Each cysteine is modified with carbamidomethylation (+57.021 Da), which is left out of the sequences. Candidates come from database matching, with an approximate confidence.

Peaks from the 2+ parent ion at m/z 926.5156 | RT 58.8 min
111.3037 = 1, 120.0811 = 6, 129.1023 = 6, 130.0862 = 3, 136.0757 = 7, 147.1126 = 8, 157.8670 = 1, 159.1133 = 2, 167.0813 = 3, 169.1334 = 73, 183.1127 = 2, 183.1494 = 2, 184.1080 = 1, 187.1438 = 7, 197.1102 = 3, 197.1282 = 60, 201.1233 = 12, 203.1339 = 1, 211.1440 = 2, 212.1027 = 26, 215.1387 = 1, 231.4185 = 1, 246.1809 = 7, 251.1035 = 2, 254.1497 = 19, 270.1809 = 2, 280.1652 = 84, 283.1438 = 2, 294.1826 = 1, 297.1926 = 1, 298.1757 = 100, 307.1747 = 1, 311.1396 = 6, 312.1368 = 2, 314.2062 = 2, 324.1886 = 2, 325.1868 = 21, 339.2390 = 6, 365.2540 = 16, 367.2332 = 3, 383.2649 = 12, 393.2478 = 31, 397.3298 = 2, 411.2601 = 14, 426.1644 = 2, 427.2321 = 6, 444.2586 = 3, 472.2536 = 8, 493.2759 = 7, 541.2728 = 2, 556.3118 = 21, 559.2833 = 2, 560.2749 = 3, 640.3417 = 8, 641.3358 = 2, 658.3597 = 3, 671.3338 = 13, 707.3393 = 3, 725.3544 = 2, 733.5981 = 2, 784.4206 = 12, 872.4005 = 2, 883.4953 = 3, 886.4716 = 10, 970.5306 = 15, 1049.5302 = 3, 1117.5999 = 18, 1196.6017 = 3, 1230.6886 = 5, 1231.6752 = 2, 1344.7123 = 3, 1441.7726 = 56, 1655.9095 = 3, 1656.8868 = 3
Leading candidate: PVTLPNLFSVIDYFVK (almost certain, 99%)
Mods: none
Molecular formula: C91H138N18O23
Precursor error: -0.9 ppm
Intensity explained: 84%
Cleavages seen: 14 of 15
Assignments: 147.1126 -> y1, 246.1809 -> y2, 393.2478 -> y3, 556.3118 -> y4, 671.3338 -> y5, 784.4206 -> y6, 883.4953 -> y7, 970.5306 -> y8, 1117.5999 -> y9, 1230.6886 -> y10, 1344.7123 -> y11, 1441.7726 -> y12, 1655.9095 -> y14, 197.1282 -> b2, 298.1757 -> b3, 411.2601 -> b4, 129.1023 -> y1-H2O, 130.0862 -> y1-NH3, 280.1652 -> b3-H2O, 169.1334 -> a2, 270.1809 -> a3, 383.2649 -> a4, 183.1127 -> internal VT-H2O, 183.1494 -> internal LP-CO, 184.1080 -> internal PN-CO, 187.1438 -> internal TL-CO, 201.1233 -> internal VT, 211.1440 -> internal LP, 212.1027 -> internal PN, 215.1387 -> internal TL, 283.1438 -> internal YF-CO, 311.1396 -> internal YF, 314.2062 -> internal VTL, 325.1868 -> internal LPN, 426.1644 -> internal DYF, 472.2536 -> internal PNLF, 559.2833 -> internal PNLFS, 658.3597 -> internal PNLFSV, 120.0811 -> imm F, 136.0757 -> imm Y

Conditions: The sample originates from Homo sapiens. Digestion of the proteins employed trypsin. The technique used to fragment the peptides was HCD.